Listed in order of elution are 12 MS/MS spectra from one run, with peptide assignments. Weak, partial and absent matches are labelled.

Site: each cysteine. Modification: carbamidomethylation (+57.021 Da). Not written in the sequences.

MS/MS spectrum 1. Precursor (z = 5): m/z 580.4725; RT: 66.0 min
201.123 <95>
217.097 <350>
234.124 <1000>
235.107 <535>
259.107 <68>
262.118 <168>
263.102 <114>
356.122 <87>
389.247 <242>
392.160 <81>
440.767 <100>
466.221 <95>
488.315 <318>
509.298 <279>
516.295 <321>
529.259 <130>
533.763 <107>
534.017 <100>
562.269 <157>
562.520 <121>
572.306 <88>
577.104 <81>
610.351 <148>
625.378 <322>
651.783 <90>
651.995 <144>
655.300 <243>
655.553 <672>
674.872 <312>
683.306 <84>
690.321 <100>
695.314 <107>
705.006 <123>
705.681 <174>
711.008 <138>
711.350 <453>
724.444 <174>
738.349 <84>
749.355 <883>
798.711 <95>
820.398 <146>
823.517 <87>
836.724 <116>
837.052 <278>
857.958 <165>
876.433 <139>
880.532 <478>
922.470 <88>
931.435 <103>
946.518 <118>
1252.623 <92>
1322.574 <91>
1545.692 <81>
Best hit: NFQDFDCQEHDIETTHGVVHVTIR as its M+1 isotope - 90%
Intensity explained: 53%
Peak assignments:
389.247  y3
488.315  y4
625.378  y5
724.444  y6
823.517  y7
880.532  y8
440.767  y8 2+
509.298  y9 2+
610.351  y11 2+
674.872  y12 2+
711.008  y18 3+
749.355  y19 3+
836.724  y21 3+
262.118  b2
234.124  a2
201.123  internal VT
235.107  internal DF-CO
263.102  internal DF
837.052  y21 3+ M+1

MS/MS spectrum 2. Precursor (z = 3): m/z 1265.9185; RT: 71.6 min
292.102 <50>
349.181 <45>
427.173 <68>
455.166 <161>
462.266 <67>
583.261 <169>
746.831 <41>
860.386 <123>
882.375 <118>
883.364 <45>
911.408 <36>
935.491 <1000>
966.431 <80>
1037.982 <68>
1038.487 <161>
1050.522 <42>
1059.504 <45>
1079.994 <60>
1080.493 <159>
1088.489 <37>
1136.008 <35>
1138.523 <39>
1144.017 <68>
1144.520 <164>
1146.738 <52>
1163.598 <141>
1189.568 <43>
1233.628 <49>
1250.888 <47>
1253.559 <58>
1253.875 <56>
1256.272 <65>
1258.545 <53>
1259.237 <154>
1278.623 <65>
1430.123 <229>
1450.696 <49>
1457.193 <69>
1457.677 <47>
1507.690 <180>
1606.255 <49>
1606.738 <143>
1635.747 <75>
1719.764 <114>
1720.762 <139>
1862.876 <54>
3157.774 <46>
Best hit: (ac)-HGGYKPSDEHKTDLNPDNLQGGDDLDPNYVLSSR - 90%
Intensity explained: 41%
Peak assignments:
349.181  y3
462.266  y4
935.491  y8
1050.522  y9
1163.598  y10
1278.623  y11
1507.690  y14
1635.747  y15
1862.876  y17
1037.982  y19 2+
1606.255  y29 2+
1136.008  b20-H2O 2+
1038.487  y19 2+ M+1

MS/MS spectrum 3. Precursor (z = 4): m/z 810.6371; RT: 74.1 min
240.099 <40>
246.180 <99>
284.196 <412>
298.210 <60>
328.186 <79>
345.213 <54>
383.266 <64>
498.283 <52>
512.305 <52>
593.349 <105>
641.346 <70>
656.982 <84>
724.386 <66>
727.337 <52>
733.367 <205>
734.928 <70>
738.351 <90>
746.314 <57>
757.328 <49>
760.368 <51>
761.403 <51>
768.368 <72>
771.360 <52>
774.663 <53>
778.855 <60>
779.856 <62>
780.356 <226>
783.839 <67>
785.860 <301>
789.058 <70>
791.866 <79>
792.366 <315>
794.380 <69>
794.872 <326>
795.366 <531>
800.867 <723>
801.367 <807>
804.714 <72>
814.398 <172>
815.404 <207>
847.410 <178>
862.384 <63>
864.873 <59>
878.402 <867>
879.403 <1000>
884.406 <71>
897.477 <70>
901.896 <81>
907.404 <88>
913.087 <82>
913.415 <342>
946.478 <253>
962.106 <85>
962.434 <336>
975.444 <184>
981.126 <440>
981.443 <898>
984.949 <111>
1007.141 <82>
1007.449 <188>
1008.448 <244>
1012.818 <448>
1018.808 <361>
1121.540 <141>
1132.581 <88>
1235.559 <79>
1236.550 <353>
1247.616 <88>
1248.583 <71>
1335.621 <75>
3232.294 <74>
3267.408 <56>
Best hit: ALLGFSSDVTDREDDKNQDSVVNGTEAEVK as its M+1 isotope - 35%; or ALLGFSSDVTDREDDKN(deam)QDSVVNGTEAEVK - 30%; or ALLGFSSDVTDREDDKNQ(deam)DSVVNGTEAEVK - 20%
Peak assignments, assuming the first:
246.180  y2
733.367  y7
847.410  y8
946.478  y9
1132.581  y11
1247.616  y12
913.087  y25 3+
962.106  y26 3+
981.126  y27 3+
1018.808  y28 3+
298.210  b3
913.415  y25 3+ M+1
962.434  y26 3+ M+1

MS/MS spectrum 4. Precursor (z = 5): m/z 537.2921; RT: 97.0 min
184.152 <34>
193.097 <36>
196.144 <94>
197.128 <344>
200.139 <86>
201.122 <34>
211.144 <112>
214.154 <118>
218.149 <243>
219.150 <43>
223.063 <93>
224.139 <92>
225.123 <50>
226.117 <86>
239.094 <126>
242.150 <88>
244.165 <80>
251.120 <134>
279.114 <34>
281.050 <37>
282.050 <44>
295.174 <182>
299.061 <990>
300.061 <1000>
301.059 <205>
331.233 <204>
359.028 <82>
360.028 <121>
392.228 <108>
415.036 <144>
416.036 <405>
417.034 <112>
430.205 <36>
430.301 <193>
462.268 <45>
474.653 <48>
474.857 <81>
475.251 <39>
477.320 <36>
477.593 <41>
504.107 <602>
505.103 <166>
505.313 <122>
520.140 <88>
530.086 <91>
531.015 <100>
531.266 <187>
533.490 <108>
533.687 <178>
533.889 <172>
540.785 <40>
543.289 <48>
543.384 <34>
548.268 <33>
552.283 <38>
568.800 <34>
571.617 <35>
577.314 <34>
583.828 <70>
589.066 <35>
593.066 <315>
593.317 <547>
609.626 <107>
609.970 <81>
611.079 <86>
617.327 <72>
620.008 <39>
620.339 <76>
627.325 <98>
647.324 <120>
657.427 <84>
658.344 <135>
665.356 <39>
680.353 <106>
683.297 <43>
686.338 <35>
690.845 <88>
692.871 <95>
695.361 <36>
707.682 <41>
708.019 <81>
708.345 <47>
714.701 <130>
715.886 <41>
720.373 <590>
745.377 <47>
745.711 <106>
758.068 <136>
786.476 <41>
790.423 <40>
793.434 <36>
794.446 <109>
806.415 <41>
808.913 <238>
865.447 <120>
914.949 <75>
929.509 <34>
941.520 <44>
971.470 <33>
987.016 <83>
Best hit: QLAPIWDKLGETYKDHENIVIAK as its M+1 isotope - 90%
Intensity explained: 33%
Peak assignments:
218.149  y2
331.233  y3
430.301  y4
543.384  y5
657.427  y6
786.476  y7
462.268  y8 2+
583.828  y10 2+
665.356  y11 2+
715.886  y12 2+
477.593  y12 3+
808.913  y14 2+
865.447  y15 2+
577.314  y15 3+
929.509  y16 2+
620.008  y16 3+
987.016  y17 2+
658.344  y17 3+
720.373  y18 3+
758.068  y19 3+
790.423  y20 3+
474.653  y20 5+
242.150  b2
200.139  y2-H2O
201.122  y2-NH3
224.139  b2-H2O
225.123  b2-NH3
295.174  b3-H2O
392.228  b4-H2O
505.313  b5-H2O
806.415  b7-H2O
617.327  b11-H2O 2+
214.154  a2
533.490  precursor-H2O 5+
533.687  precursor-NH3 5+
430.205  internal WDK
543.289  internal IWDK
474.857  y20 5+ M+1
533.889  precursor-NH3 5+ M+1
620.339  y16 3+ M+1

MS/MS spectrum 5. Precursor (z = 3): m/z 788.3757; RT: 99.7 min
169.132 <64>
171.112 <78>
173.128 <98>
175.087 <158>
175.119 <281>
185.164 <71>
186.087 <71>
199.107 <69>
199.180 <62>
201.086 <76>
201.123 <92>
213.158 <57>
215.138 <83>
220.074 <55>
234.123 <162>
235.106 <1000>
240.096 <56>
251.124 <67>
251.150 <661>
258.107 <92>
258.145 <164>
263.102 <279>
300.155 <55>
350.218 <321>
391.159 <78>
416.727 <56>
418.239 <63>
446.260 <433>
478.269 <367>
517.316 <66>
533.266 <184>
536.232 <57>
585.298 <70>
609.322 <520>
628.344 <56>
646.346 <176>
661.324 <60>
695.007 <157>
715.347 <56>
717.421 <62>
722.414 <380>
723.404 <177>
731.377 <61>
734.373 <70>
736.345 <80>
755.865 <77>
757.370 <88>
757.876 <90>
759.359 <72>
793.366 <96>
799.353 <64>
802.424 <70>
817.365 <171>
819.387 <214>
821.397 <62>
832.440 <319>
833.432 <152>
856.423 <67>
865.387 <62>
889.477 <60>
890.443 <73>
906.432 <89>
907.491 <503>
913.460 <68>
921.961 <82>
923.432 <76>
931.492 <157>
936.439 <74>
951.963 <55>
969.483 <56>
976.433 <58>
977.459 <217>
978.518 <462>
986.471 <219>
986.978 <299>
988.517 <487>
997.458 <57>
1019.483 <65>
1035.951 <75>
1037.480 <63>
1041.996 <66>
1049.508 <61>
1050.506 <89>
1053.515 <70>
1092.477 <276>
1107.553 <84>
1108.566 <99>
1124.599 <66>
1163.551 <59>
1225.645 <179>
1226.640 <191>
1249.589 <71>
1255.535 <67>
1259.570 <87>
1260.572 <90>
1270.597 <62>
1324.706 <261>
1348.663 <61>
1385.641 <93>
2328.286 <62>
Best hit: DFQEETVKDYEAGQLYGLEK as its M+1 isotope - 90%
Intensity explained: 46%
Peak assignments:
446.260  y4
609.322  y5
722.414  y6
907.491  y8
978.518  y9
1107.553  y10
1385.641  y12
757.370  y13 2+
921.961  y16 2+
986.471  y17 2+
1050.506  y18 2+
263.102  b2
391.159  b3
977.459  b8
1092.477  b9
1255.535  b10
258.145  y2-H2O
832.440  y7-H2O
833.432  y7-NH3
416.727  y7-H2O 2+
889.477  y8-H2O
890.443  y8-NH3
913.460  y16-NH3 2+
1041.996  y18-NH3 2+
235.106  a2
240.096  internal EAG-H2O
258.107  internal EAG
300.155  internal GLE
536.232  internal KDYE
757.876  y13 2+ M+1
986.978  y17 2+ M+1
1108.566  y10 M+1

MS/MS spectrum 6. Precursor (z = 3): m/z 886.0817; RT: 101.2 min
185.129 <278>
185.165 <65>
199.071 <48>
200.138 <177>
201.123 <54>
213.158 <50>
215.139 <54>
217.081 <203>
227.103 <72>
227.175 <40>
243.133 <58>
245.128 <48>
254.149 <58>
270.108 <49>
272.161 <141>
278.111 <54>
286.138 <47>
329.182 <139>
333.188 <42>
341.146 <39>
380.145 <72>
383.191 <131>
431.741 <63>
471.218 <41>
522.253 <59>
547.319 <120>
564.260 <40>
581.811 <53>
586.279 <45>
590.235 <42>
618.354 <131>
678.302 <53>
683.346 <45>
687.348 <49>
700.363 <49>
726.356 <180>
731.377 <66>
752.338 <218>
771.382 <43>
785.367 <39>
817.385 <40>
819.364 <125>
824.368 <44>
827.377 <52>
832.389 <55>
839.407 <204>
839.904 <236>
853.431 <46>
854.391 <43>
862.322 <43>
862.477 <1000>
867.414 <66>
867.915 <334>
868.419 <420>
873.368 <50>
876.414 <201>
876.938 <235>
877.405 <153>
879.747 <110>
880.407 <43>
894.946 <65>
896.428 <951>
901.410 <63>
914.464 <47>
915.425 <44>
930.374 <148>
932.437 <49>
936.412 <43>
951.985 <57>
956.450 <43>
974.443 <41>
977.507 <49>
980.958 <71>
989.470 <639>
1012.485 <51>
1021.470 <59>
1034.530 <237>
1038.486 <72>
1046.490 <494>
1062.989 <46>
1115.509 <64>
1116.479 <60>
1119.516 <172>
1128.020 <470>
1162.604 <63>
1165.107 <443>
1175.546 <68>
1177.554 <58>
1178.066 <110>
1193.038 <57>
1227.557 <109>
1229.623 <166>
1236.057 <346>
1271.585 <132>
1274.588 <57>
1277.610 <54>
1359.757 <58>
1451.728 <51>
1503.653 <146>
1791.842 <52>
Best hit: LASEYNWGGPESSDKGDPFATLSAR as its M+1 isotope - 90%
Intensity explained: 64%
Peak assignments:
333.188  y3
547.319  y5
618.354  y6
862.477  y8
431.741  y8 2+
977.507  y9
1034.530  y10
1162.604  y11
581.811  y11 2+
1451.728  y14
726.356  y14 2+
839.407  y16 2+
867.915  y17 2+
1791.842  y18
896.428  y18 2+
989.470  y19 2+
1046.490  y20 2+
1128.020  y21 2+
1236.057  y23 2+
1271.585  y24 2+
185.129  b2
272.161  b3
564.260  b5
678.302  b6
980.958  y19-NH3 2+
1119.516  y21-NH3 2+
1227.557  y23-NH3 2+
254.149  b3-H2O
383.191  b4-H2O
879.747  precursor-H2O 3+
199.071  internal SE-H2O
201.123  internal LS
215.139  internal TL
217.081  internal SE
227.103  internal PE
245.128  internal PF
270.108  internal GDP
278.111  internal YN
341.146  internal GGPE
380.145  internal SEY
839.904  y16 2+ M+1
868.419  y17 2+ M+1

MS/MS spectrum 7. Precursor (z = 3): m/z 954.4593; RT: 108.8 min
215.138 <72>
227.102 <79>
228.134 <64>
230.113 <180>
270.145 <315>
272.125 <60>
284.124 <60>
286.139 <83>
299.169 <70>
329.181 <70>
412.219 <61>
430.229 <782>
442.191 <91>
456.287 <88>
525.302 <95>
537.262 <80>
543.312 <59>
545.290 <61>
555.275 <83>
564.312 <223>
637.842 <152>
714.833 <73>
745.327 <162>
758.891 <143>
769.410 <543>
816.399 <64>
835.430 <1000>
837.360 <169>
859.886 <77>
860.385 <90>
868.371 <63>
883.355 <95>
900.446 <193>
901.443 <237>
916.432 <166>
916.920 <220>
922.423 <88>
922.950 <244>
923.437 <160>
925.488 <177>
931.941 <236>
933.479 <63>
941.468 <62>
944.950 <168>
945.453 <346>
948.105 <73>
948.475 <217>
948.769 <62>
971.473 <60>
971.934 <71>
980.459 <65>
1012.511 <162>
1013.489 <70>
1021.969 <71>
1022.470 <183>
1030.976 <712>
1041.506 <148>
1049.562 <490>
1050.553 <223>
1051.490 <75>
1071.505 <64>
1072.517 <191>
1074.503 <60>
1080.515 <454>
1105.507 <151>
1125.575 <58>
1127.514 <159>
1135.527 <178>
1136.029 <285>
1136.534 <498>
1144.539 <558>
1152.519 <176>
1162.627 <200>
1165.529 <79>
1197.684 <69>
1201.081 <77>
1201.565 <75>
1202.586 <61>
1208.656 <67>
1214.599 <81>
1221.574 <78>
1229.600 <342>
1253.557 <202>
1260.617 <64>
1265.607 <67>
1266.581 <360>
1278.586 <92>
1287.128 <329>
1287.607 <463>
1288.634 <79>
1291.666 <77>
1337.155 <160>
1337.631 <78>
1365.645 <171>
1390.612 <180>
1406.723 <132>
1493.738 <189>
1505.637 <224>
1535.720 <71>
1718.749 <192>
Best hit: STVDGLQVTQLNVDHTTENEDELFR as its M+1 isotope - 90%
Intensity explained: 38%
Peak assignments:
564.312  y4
922.423  y7
1152.519  y9
1253.557  y10
1390.612  y11
1505.637  y12
1718.749  y14
859.886  y14 2+
916.432  y15 2+
980.459  y16 2+
1030.976  y17 2+
1080.515  y18 2+
1144.539  y19 2+
1201.081  y20 2+
1229.600  y21 2+
1287.128  y22 2+
971.934  y16-NH3 2+
1021.969  y17-H2O 2+
1022.470  y17-NH3 2+
1071.505  y18-H2O 2+
1135.527  y19-H2O 2+
1136.029  y19-NH3 2+
1278.586  y22-NH3 2+
270.145  b3-H2O
442.191  b5-H2O
555.275  b6-H2O
1012.511  b10-NH3
1125.575  b11-NH3
948.105  precursor-H2O 3+
272.125  internal VDG
286.139  internal DGL
299.169  internal GLQ
329.181  internal QVT
860.385  y14 2+ M+1
1136.534  y19-NH3 2+ M+1

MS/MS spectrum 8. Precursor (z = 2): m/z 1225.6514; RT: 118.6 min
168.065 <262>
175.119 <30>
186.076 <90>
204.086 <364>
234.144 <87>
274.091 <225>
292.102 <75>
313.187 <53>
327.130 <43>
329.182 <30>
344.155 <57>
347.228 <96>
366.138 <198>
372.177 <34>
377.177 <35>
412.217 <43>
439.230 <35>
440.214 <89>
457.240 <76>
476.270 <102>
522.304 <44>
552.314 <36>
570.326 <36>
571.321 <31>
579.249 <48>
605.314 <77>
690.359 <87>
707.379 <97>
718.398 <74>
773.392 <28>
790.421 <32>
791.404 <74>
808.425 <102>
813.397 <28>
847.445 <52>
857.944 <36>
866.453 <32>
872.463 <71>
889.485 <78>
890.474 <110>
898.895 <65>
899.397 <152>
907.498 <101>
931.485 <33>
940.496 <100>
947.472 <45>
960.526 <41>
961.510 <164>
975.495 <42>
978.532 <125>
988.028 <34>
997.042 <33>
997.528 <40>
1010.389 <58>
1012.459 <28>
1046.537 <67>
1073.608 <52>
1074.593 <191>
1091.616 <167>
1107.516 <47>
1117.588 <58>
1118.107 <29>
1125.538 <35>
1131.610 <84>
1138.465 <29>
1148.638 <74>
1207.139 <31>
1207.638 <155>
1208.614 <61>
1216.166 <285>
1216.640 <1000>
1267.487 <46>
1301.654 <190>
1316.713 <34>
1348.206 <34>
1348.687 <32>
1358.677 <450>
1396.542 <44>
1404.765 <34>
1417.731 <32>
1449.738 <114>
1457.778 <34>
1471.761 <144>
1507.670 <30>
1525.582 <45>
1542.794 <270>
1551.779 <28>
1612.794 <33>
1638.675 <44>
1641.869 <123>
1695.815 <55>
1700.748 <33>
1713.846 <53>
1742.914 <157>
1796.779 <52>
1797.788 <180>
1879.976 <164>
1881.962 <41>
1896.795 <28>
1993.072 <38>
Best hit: QSGAIIHTVALGPSAAQELEELSK as its M+1 isotope - 90%
Intensity explained: 59%
Peak assignments:
234.144  y2
347.228  y3
476.270  y4
605.314  y5
718.398  y6
847.445  y7
975.495  y8
1046.537  y9
1301.654  y12
1358.677  y13
1471.761  y14
1542.794  y15
1641.869  y16
1742.914  y17
1879.976  y18
940.496  y18 2+
1993.072  y19
997.042  y19 2+
344.155  b4
457.240  b5
570.326  b6
707.379  b7
808.425  b8
907.498  b9
978.532  b10
1091.616  b11
1148.638  b12
866.453  b18 2+
931.485  y18-H2O 2+
988.028  y19-H2O 2+
327.130  b4-NH3
439.230  b5-H2O
440.214  b5-NH3
552.314  b6-H2O
690.359  b7-NH3
790.421  b8-H2O
791.404  b8-NH3
889.485  b9-H2O
890.474  b9-NH3
960.526  b10-H2O
961.510  b10-NH3
1073.608  b11-H2O
1074.593  b11-NH3
1131.610  b12-NH3
1457.778  b16-NH3
857.944  b18-NH3 2+
1216.640  precursor-NH3 2+
329.182  internal SGAI
372.177  internal ELE

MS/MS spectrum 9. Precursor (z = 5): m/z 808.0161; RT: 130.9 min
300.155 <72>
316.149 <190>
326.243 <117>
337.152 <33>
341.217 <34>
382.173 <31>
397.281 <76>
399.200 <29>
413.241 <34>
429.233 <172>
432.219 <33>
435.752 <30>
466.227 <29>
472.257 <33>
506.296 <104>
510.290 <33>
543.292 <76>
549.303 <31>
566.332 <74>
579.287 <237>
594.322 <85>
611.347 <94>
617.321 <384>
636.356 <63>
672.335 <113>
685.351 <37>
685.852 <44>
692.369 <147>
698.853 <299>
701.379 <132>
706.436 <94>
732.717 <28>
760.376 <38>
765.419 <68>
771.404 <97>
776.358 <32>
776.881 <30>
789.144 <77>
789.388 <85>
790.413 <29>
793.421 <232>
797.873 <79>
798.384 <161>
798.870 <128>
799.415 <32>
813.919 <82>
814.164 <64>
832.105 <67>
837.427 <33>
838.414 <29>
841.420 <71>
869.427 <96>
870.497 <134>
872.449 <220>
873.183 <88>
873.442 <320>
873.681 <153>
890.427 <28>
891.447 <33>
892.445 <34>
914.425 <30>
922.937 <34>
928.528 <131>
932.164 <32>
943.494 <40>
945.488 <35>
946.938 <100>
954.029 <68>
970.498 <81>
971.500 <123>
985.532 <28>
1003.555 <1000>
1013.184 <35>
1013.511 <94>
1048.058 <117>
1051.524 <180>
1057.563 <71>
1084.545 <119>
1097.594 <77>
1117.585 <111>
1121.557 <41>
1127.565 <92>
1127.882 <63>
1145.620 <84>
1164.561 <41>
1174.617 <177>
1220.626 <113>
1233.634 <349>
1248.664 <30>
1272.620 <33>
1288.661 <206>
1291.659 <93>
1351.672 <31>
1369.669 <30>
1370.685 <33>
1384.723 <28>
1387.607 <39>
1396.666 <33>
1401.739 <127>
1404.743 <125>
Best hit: SVELVQQVDEDDAIYHVTSPALGGHTKPQDFVILASR as its M+1 isotope - 90%
Intensity explained: 14%
Peak assignments:
1145.620  y10
954.029  y18 2+
636.356  y18 3+
1048.058  y20 2+
1097.594  y21 2+
832.105  y23 3+
1013.184  y28 3+
1051.524  y29 3+
1084.545  y30 3+
316.149  b3
429.233  b4
1127.565  b10
510.290  b5-H2O
1013.511  y28 3+ M+1

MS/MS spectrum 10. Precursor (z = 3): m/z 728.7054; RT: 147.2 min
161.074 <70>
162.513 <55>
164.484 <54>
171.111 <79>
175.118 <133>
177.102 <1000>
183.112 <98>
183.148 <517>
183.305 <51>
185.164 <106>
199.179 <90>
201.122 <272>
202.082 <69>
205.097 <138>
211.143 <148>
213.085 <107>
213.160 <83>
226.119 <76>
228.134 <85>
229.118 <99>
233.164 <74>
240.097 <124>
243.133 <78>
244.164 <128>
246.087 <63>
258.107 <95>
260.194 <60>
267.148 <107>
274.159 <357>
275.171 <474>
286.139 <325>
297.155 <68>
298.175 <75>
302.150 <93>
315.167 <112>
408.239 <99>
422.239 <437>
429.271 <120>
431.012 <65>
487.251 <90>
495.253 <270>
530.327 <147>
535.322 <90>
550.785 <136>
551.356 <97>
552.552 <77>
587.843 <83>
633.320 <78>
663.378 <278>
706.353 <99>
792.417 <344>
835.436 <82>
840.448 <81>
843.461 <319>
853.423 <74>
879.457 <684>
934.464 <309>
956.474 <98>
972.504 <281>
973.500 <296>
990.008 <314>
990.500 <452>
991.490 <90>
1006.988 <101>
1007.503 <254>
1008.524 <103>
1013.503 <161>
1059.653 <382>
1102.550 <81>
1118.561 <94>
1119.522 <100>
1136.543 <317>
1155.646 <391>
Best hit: GFPIKEDFLEQSEQLFGAK as its M+1 isotope - 90%
Intensity explained: 55%
Peak assignments:
275.171  y3
422.239  y4
535.322  y5
663.378  y6
792.417  y7
879.457  y8
1007.503  y9
1136.543  y10
990.008  y17 2+
205.097  b2
302.150  b3
934.464  b8
201.122  y2-NH3
990.500  y9-NH3
495.253  y9-H2O 2+
1118.561  y10-H2O
1119.522  y10-NH3
177.102  a2
274.159  a3
183.148  internal PI-CO
211.143  internal PI
240.097  internal EQ-H2O
243.133  internal LE
258.107  internal EQ

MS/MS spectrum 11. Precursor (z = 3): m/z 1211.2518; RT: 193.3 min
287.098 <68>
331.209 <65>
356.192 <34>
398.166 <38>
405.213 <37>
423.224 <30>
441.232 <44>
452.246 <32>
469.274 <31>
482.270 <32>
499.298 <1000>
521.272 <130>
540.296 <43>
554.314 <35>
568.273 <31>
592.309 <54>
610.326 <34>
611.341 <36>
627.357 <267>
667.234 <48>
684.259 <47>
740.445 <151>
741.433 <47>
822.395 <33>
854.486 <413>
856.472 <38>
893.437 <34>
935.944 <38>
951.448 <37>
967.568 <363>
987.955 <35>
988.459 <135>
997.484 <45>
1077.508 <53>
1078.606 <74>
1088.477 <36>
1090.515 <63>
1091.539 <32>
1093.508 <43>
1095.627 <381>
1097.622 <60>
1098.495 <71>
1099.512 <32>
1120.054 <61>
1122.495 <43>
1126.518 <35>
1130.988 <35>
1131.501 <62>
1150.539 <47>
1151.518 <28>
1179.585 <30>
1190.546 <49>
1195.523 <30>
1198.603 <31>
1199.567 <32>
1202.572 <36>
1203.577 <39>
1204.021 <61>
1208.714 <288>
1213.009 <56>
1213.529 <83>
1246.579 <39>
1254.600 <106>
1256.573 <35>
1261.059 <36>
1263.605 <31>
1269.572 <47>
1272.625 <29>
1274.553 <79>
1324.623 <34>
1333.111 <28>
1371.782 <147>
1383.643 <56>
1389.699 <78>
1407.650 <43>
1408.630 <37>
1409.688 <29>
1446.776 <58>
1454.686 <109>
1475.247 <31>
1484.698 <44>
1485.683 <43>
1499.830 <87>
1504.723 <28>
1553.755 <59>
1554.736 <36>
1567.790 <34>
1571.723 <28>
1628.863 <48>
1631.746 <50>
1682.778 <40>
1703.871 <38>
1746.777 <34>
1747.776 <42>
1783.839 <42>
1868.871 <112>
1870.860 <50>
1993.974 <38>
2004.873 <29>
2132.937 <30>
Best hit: N(deam)GNPNGEGLPHWPLFDQEEQYLQLNLQPAVGR - 85%; or NGN(deam)PNGEGLPHWPLFDQEEQYLQLNLQPAVGR - 10%
These differ only in where the modification sits.
Intensity explained: 59%
Peak assignments, assuming the first:
331.209  y3
499.298  y5
627.357  y6
740.445  y7
854.486  y8
967.568  y9
1095.627  y10
1208.714  y11
1371.782  y12
1499.830  y13
1628.863  y14
1179.585  y20 2+
1272.625  y21 2+
1389.699  y23 2+
1567.790  y27 2+
287.098  b3
684.259  b7
1088.477  b11
1274.553  b12
1484.698  b14
1631.746  b15
1746.777  b16
2132.937  b19
1130.988  b20 2+
1333.111  b23 2+
482.270  y5-NH3
610.326  y6-NH3
1078.606  y10-NH3
667.234  b7-NH3
1122.495  b20-NH3 2+
1204.021  b21-NH3 2+
356.192  internal QLN
398.166  internal PNGE
405.213  internal QYL
469.274  internal LQLN
568.273  internal PNGEGL
1747.776  b16 M+1

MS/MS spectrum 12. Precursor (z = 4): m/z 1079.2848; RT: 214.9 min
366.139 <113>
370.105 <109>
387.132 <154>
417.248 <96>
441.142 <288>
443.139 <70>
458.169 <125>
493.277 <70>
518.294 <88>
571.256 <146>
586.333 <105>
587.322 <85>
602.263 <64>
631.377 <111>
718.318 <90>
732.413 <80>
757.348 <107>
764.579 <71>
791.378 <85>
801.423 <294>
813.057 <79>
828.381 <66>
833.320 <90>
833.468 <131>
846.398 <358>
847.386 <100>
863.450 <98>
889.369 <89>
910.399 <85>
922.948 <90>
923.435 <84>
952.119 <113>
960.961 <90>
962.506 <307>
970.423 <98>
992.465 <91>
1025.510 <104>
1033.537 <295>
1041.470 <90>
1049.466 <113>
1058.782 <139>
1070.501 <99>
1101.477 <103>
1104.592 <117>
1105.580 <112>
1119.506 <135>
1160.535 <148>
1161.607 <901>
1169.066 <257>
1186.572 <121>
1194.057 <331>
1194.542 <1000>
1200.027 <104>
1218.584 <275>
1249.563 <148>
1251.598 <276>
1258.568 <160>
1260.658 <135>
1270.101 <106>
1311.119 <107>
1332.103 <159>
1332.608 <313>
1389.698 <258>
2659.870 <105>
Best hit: NREELDKYWSQQIEESTTVVTTQSAEVGAAETTLTELR as its M+1 isotope - 90%
Intensity explained: 48%
Peak assignments:
417.248  y3
518.294  y4
631.377  y5
732.413  y6
833.468  y7
962.506  y8
1033.537  y9
1104.592  y10
1161.607  y11
1260.658  y12
1389.698  y13
757.348  b6
1119.506  b18 2+
1169.066  b19 2+
1218.584  b20 2+
846.398  b21 3+
1070.501  b28 3+
1194.542  b32 3+
1160.535  b19-NH3 2+
1311.119  b22-NH3 2+

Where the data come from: The sample was taken from Homo sapiens. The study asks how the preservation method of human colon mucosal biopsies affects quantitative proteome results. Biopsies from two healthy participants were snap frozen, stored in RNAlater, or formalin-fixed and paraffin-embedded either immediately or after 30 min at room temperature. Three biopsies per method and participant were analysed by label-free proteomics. Sample details: material: colon mucosal biopsy (sigmoid colon); clinical group: healthy; treatment: RNAlater; time: 0 min before stabilization; method: label-free nanoLC-MS/MS, Q Exactive Plus, positive HCD. The digesting enzyme was trypsin. The fragmentation method was HCD.